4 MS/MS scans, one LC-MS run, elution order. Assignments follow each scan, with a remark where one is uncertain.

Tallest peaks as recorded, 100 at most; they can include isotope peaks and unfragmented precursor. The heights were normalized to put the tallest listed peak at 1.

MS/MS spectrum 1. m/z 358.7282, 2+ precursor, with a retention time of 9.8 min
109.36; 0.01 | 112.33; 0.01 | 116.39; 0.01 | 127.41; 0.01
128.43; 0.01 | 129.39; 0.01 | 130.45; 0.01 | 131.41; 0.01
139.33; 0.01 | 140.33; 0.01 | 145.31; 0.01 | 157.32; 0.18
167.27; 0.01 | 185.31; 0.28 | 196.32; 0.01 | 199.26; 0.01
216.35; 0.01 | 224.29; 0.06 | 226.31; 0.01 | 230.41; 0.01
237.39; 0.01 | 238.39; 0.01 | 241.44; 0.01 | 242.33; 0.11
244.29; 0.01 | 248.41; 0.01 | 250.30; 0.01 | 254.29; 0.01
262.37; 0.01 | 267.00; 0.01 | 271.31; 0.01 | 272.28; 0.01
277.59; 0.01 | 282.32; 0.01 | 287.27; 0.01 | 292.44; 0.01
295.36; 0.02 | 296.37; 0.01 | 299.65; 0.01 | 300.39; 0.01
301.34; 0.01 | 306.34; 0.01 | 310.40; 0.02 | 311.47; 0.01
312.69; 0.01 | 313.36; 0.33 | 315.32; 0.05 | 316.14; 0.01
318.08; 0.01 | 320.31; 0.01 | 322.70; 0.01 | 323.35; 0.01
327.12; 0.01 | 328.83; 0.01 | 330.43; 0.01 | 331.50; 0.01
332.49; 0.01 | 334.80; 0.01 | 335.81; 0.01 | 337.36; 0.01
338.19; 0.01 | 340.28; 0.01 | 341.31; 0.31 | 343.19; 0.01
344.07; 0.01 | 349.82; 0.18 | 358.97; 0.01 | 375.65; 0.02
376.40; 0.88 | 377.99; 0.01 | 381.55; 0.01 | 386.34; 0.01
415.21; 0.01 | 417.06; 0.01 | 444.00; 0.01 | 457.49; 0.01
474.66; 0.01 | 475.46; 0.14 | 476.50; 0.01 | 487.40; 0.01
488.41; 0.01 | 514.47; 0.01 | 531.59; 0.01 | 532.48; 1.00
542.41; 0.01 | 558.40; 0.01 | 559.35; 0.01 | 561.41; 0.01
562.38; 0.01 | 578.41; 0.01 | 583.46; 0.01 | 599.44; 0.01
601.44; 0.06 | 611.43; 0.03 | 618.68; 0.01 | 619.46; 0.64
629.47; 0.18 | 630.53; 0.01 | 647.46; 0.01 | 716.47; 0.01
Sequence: not identified
Precursor neutral mass: 715.442 Da

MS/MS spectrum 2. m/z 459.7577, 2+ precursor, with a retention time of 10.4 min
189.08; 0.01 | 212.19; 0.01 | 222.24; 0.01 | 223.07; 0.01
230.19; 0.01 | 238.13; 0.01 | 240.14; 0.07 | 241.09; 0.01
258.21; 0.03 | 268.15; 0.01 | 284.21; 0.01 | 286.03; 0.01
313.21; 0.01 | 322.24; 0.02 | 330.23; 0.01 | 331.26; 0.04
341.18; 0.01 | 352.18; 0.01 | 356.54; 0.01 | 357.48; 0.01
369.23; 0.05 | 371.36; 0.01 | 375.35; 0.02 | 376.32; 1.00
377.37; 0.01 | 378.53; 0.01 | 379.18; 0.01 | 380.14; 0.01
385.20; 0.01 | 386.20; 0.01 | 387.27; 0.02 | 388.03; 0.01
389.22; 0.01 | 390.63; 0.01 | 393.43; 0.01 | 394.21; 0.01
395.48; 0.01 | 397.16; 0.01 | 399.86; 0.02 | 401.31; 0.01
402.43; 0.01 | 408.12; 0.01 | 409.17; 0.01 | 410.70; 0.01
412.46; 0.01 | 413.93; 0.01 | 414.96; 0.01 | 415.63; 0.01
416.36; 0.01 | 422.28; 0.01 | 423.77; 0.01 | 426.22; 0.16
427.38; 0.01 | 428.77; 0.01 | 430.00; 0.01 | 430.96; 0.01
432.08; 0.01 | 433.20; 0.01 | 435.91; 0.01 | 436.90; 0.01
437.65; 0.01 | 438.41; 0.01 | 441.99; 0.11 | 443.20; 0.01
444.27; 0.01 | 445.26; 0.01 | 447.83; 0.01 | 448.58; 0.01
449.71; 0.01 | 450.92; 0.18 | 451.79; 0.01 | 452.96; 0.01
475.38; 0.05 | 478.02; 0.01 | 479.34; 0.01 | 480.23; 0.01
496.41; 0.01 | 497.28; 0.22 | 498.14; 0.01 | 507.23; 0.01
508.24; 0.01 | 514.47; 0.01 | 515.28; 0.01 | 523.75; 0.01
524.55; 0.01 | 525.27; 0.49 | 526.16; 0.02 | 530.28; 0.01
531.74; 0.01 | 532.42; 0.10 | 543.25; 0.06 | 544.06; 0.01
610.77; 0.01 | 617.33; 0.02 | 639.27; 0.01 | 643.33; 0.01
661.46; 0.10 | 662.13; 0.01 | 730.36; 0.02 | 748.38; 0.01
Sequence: no confident match
Precursor neutral mass: 917.501 Da

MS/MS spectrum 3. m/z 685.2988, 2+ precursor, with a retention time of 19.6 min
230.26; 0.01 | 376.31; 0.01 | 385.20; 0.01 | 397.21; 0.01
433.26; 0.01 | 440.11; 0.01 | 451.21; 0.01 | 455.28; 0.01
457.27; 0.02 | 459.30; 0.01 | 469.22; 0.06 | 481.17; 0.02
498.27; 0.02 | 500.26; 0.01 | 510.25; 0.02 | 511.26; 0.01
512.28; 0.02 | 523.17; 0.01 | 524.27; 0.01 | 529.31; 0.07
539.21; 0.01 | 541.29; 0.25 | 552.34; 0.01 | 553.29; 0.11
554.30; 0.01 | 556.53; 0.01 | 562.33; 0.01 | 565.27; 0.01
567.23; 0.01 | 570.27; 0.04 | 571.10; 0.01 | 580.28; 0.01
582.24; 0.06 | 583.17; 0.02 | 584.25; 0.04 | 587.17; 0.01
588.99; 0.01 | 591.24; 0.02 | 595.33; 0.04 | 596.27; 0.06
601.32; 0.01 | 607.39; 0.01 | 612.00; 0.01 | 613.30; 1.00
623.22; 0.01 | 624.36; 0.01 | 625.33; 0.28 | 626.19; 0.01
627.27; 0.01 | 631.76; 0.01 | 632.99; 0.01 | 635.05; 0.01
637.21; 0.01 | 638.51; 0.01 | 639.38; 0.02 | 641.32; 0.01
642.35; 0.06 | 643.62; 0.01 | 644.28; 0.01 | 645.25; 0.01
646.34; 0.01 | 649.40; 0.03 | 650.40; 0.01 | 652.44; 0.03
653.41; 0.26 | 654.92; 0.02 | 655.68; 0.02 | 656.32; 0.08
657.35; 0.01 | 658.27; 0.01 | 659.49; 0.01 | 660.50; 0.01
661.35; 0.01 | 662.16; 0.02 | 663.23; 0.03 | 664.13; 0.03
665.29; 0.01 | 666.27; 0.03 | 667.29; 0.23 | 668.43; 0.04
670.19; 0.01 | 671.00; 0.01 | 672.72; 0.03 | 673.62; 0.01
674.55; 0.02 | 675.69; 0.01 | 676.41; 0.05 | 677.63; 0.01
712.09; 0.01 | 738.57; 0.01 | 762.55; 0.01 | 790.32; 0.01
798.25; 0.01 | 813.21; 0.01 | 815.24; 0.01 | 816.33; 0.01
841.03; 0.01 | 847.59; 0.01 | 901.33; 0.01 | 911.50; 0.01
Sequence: unassigned
Precursor neutral mass: 1368.583 Da

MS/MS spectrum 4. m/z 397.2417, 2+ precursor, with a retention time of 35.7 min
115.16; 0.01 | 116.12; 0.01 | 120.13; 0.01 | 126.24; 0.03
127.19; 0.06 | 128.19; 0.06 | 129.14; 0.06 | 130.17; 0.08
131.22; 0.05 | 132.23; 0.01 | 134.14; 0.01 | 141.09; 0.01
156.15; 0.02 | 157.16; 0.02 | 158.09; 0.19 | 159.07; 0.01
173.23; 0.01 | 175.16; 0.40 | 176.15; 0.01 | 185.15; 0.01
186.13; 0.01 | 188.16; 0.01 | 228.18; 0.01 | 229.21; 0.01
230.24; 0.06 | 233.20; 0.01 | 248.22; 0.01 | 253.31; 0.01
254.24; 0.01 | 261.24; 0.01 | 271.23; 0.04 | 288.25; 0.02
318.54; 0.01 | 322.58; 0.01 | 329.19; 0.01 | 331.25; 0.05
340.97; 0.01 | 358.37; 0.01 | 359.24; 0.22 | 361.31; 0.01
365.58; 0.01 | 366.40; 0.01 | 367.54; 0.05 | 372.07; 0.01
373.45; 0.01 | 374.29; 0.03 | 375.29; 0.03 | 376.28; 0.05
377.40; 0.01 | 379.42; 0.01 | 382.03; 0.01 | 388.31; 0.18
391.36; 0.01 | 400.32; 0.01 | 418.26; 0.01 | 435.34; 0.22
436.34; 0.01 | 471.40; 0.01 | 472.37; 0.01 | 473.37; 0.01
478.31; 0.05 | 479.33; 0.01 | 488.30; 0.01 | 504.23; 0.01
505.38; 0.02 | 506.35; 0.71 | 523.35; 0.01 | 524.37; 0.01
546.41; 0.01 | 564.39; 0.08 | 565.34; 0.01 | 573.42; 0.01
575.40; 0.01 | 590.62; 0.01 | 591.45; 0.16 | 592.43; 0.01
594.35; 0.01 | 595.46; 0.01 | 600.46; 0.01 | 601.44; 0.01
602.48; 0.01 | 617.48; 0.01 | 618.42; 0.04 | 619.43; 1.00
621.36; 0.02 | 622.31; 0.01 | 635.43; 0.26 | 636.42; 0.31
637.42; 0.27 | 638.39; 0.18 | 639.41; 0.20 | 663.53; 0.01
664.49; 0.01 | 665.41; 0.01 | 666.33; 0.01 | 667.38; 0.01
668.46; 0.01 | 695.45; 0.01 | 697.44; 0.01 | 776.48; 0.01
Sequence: not identified
Precursor neutral mass: 792.469 Da

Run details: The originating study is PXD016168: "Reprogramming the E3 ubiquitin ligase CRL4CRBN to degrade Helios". The biological material was derived from Homo sapiens. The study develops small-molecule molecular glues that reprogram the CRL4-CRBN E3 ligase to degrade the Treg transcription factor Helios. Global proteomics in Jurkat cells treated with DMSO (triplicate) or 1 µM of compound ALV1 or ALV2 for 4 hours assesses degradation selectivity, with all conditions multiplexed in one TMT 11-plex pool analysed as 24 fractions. The sample: run type: fraction series; strain: Jurkat; material: cells; health: T-cell acute lymphoblastic leukemia cell line; time: 4 hours; tmt channels: vehicle (DMSO) x3, ALV1 1 µM, ALV2 1 µM; fraction: 22. For digestion, trypsin was used. Data were collected with CID fragmentation on Orbitrap Fusion Lumos. The fragment scans are low resolution (about ±0.5 m/z).